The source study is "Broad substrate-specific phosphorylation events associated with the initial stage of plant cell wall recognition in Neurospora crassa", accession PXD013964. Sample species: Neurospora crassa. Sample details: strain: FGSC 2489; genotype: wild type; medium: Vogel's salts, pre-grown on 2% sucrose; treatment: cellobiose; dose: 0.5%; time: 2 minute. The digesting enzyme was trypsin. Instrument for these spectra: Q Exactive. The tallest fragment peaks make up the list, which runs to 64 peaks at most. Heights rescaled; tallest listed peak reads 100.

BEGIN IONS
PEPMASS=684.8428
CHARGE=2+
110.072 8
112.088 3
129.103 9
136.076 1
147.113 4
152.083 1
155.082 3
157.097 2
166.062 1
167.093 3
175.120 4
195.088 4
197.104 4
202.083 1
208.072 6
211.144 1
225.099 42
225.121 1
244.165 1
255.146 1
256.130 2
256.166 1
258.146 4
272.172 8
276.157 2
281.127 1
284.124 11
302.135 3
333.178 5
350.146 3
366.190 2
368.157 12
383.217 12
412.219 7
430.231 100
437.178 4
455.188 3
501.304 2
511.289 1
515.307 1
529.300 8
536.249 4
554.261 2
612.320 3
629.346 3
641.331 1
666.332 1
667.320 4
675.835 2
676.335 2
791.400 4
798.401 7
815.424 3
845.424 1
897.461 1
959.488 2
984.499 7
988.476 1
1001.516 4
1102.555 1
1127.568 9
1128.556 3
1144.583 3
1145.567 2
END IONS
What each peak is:
immonium H 110.072
immonium R-17 112.088
y1 175.120
a2 197.104
b2 225.099
y2-17 255.146
y2 272.172
b3-18 350.146
b3 368.157
b4-18 437.178
b4 455.188
y4 515.307
b5-18 536.249
b5 554.261
y5-17 612.320
y5 629.346
y10^2 641.331
prec-18^2 675.835
prec-17^2 676.335
y6-17 798.401
y6 815.424
y7-17 897.461
y8-17 984.499
y8 1001.516
y9-17 1127.568
y9 1144.583
Best match: SHE[Methyl]SVWNSRPR - fairly confident
Mods: methylation on E3; Molecular formula: C58H89N21O18; Explained intensity: 39%; Backbone bonds with an ion: 9 of 10; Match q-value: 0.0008; Organism: Neurospora crassa; Precursor neutral mass: 1367.671 Da